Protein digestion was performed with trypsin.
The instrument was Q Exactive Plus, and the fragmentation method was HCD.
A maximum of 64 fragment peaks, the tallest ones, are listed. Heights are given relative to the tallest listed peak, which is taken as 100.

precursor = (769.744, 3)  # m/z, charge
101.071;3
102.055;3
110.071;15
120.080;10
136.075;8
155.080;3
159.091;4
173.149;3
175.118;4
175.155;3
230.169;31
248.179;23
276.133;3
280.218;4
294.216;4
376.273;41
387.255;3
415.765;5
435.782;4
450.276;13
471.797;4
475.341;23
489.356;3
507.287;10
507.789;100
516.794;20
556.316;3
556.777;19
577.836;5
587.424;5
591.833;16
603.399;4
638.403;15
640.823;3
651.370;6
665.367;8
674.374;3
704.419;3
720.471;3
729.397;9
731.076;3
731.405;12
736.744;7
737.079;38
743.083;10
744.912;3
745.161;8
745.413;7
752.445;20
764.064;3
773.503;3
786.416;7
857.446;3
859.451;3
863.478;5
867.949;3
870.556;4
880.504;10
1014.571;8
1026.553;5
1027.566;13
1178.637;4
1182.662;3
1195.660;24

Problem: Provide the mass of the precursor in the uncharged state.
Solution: (m/z − 1.00728) × 3 = 2306.210 Da.

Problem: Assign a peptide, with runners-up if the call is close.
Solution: (+229.16)-K(+229.16)WGS(+79.97)DPAFQNYVK(+229.16)
Estimated probability: 0.99

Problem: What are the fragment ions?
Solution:
101.071 → imm(Q)
120.080 → imm(F)
136.075 → imm(Y)
159.091 → imm(W)
230.169 → intact tag
276.133 → int. FQ
294.216 → b1^2
376.273 → y1
387.255 → b2^2
415.765 → b3^2
450.276 → b4-H3PO4^2
475.341 → y2
507.789 → b5-H3PO4^2
556.316 → b6-H3PO4^2
556.777 → b5^2
587.424 → b1
591.833 → b7-H3PO4^2
638.403 → y3
640.823 → b7^2
665.367 → b8-H3PO4^2
729.397 → b9-H3PO4^2
737.079 → parent-H3PO4^3
752.445 → y4
764.064 → parent-NH3^3
773.503 → b2
786.416 → b10-H3PO4^2
863.478 → y5-NH3
867.949 → b11-H3PO4^2
880.504 → y5
1014.571 → b5-H3PO4
1027.566 → y6
1178.637 → y8-NH3
1182.662 → b7-H3PO4
1195.660 → y8